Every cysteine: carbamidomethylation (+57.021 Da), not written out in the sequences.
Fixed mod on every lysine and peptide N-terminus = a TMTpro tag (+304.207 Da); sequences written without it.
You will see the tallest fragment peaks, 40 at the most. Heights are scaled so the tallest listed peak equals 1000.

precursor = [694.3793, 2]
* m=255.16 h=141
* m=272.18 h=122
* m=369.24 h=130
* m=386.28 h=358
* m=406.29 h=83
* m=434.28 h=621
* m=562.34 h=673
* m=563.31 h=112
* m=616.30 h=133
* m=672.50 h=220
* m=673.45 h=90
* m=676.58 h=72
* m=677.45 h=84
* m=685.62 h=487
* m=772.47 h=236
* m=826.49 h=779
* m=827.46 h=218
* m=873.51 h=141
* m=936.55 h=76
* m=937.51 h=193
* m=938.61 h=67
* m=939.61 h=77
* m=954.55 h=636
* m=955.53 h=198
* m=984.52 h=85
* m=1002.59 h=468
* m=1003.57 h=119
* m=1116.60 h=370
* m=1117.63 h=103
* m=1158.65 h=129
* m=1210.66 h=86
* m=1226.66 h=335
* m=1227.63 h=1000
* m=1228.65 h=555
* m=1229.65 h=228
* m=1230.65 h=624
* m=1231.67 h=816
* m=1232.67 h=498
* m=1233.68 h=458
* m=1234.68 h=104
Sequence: EQPLTENPR
ID confidence: 0.99
PTMs: only the fixed ones | Precursor mass error: +0.9 ppm | Cleavages seen: 6 of 8 | Taxon: Rattus norvegicus | Measured neutral mass: 1386.744 Da | Peptide ends: one end was not made by the enzyme
Assigned peaks: y2-17 255.16 | y2 272.18 | y3-17 369.24 | y3 386.28 | a1 406.29 | b1 434.28 | b2 562.34 | b2 isotope 563.31 | y5 616.30 | p-18^2+ 685.62 | b4 772.47 | y7 826.49 | y7 isotope 827.46 | b5 873.51 | y8-18 936.55 | y8-17 937.51 | y8-17 isotope 938.61 | y8 954.55 | y8 isotope 955.53 | b6-18 984.52 | b6 1002.59 | b6 isotope 1003.57 | b7 1116.60 | b7 isotope 1117.63

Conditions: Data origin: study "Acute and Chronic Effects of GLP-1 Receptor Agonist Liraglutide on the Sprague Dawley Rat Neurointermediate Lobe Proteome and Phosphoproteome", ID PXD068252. Taxon: Rattus norvegicus. Experimental condition: material: neurointermediate lobe of pituitary; strain: Sprague Dawley; fraction: 10. Protein cleavage by trypsin. How were the spectra acquired? On Orbitrap Fusion Lumos, using CID. The fragment scans are low resolution (about ±0.5 m/z).